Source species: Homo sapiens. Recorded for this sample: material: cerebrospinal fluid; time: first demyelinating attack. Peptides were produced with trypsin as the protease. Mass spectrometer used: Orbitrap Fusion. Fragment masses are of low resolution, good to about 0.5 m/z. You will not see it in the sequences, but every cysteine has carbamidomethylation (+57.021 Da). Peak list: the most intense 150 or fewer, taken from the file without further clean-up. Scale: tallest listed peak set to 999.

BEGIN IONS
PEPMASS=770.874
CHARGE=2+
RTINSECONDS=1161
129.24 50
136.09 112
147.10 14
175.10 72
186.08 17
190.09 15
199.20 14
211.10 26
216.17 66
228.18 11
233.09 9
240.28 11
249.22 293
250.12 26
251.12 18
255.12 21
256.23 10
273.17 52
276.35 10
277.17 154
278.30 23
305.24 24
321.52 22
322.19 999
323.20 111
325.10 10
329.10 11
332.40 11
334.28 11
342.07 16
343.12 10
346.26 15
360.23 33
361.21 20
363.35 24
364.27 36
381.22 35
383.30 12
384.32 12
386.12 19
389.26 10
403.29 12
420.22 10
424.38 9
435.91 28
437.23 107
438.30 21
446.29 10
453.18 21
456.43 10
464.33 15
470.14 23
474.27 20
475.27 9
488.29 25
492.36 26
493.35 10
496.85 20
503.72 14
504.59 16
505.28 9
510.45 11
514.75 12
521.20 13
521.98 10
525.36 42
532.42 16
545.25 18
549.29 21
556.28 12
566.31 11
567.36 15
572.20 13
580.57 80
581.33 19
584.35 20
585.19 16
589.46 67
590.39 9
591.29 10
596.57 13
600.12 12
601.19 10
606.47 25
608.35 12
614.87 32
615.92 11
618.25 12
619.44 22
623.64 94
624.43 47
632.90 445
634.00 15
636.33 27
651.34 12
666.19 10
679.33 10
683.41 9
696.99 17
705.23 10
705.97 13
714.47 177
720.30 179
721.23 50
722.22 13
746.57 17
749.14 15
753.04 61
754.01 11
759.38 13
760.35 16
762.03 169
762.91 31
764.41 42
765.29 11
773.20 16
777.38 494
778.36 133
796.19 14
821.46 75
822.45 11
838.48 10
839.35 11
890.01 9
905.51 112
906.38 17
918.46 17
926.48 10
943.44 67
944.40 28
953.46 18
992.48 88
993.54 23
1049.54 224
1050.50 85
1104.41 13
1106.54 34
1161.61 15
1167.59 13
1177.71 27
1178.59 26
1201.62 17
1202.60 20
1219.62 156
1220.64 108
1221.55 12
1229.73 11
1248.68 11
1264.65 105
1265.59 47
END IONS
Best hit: LYSQGSKGPGEDFR, probability 99%
Theoretical neutral mass: 1539.7318 Da; Matched intensity: 68%; Bond coverage: 11 of 13; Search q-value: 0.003; From protein: Prostaglandin-H2 D-isomerase (PTGDS, P41222); Location: 131-144; Species: Homo sapiens; Neutral mass: 1539.733 Da; Termini: one end was not made by the enzyme; Order not fixed by the main ion series: P9-E11
Fragment matches: 136.09 [Imm-Y] | 175.10 [y1] | 249.22 [a2] | 277.17 [b2] | 305.24 [y2-NH3] | 322.19 [y2] | 364.27 [b3] | 437.23 [y3] | 438.30 [y3 isotope] | 492.36 [b4] | 493.35 [b4 isotope] | 496.85 [y9^2] | 525.36 [y10^2] | 589.46 [y11^2] | 619.44 [b6-NH3] | 632.90 [y12^2] | 636.33 [b6] | 714.47 [y13^2] | 720.30 [y6] | 721.23 [y6 isotope] | 762.03 [parent-H2O^2] | 764.41 [b7] | 765.29 [b7 isotope] | 777.38 [y7] | 778.36 [y7 isotope] | 821.46 [b8] | 822.45 [b8 isotope] | 905.51 [y8] | 906.38 [y8 isotope] | 992.48 [y9] | 993.54 [y9 isotope] | 1049.54 [y10] | 1050.50 [y10 isotope] | 1177.71 [y11] | 1219.62 [b12] | 1220.64 [b12 isotope] | 1264.65 [y12] | 1265.59 [y12 isotope]